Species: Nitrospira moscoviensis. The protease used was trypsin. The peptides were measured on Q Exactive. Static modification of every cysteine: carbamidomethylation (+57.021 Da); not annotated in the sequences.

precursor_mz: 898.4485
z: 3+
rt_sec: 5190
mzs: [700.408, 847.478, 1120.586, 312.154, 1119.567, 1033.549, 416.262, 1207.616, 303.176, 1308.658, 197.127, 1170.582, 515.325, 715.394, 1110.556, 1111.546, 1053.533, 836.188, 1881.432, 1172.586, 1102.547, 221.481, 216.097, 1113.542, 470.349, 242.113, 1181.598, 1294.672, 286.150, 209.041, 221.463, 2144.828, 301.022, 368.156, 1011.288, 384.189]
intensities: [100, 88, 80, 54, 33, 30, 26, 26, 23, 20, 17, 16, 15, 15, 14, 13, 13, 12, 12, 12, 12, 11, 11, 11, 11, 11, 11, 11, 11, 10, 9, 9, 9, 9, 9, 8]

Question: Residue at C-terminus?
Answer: That is arginine (R).

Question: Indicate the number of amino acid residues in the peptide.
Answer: 24 residues long.

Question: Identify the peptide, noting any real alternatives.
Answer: GSPVDPNRLYASQTSSWFGQVIQR
Confidence in the match: 99%
Not ruled out: none in contention

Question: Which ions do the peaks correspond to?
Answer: int PV at 197.127, int SQ at 216.097, b3 at 242.113, y2-NH3 at 286.150, y2 at 303.176, int PVD at 312.154, y3 at 416.262, y4 at 515.325, y6 at 700.408, y7 at 847.478, y8 at 1033.549, y19-H2O++ at 1110.556, y19++ at 1119.567, y9 at 1120.586, b11 at 1170.582, y10 at 1207.616, y11 at 1308.658

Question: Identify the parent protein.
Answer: Exo-alpha-sialidase (NITMOv2_0447, A0A0K2G7E8), residues 43 to 66.

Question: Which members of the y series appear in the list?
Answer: y2, y3, y4, y6, y7, y8, y9, y10, y11 and y19.